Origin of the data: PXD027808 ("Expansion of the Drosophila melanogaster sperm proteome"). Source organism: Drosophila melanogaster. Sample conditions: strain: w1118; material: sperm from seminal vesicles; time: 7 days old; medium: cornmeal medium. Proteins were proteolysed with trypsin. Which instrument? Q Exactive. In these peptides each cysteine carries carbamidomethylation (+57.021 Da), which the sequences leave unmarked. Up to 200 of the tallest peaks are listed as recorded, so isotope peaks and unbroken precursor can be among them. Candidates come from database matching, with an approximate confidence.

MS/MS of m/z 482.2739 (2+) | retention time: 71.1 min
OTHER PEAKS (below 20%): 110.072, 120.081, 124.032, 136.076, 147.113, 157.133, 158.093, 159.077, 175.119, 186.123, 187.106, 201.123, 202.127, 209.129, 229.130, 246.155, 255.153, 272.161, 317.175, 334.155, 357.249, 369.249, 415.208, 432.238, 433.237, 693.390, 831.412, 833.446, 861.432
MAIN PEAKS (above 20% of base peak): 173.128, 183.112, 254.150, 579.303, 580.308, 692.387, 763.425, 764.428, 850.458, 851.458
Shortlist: {"ISAIFWAR": "high"}
Mass error: -0.6 ppm
Neutral mass: 962.533 Da
Residues the ladder does not order: none
Peak annotations:
120.081,Imm-F
158.093,y1-NH3
159.077,int SA
173.128,a2
175.119,y1
183.112,b2-H2O
201.123,b2
202.127,b2 isotope
229.130,y2-NH3
246.155,y2
254.150,b3-H2O
255.153,b3-H2O isotope
272.161,b3
334.155,int FW
415.208,y3-NH3
432.238,y3
433.237,y3 isotope
579.303,y4
580.308,y4 isotope
692.387,y5
693.390,y5 isotope
763.425,y6
764.428,y6 isotope
850.458,y7